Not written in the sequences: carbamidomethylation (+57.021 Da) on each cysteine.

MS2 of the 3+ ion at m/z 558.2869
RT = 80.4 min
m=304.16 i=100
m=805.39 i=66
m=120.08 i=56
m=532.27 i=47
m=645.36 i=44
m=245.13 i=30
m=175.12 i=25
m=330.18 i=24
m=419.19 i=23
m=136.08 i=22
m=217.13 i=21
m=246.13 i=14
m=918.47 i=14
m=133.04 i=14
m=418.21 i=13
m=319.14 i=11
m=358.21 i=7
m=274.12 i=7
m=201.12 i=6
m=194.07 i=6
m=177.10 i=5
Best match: FSLYPFLCLLDER (99%)
PTMs: only the fixed ones
Monoisotopic mass: 1671.8331 Da
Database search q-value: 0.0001
Protein match: DNA-directed RNA polymerase, mitochondrial (POLRMT, O00411)
Residues: 465-477
Precursor neutral mass: 1671.839 Da
Stretches of unproven order: F1-F6
Explained peaks: imm. F 120.08 | imm. C(cam) 133.04 | imm. Y 136.08 | y1 175.12 | int(SL) 201.12 | int(PF-CO) 217.13 | int(PF) 245.13 | y2 304.16 | b3-H2O 330.18 | int(PFL) 358.21 | y3 419.19 | y4 532.27 | y5 645.36 | y6 805.39 | y7 918.47

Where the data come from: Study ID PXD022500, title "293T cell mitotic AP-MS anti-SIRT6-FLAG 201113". Sample from Homo sapiens. Experimental condition: strain: HEK293T; material: cells; treatment: paclitaxel (mitotic arrest); time: mitosis; medium: DMEM with 10% fetal bovine serum; extract: anti-FLAG immunoprecipitation, in-gel digest. Enzymatic digestion was performed using trypsin. Spectra were acquired by HCD fragmentation; the instrument was Q Exactive HF.